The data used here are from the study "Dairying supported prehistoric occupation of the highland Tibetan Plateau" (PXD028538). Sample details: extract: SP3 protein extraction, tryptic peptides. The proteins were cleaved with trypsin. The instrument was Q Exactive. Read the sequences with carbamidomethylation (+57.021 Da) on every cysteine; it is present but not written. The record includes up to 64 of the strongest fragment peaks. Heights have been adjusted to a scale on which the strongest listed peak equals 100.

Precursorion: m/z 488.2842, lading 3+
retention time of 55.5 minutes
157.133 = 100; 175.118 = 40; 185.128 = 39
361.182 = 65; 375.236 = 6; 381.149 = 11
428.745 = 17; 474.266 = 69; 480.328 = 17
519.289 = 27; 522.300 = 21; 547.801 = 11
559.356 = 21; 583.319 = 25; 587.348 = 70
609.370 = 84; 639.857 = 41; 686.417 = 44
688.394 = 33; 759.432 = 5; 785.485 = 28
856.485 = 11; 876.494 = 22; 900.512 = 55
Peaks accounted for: a2 at 157.133, y1 at 175.118, b2 at 185.128, y3 at 361.182, internal-AGHD at 381.149, y4 at 474.266, y9++ at 519.289, y10++ at 547.801, y11++ at 583.319, y5 at 587.348, y12++ at 639.857, y6 at 686.417, y7 at 785.485, b9 at 876.494, y8 at 900.512
Assignment: ALLAGHDVVLLGER
Estimated probability: 0.50
Runners-up: ALIAGHDVVLLGER (confidence 0.50)
The sequence fits with Ile and with Leu.
Neutral mass: 1461.831 Da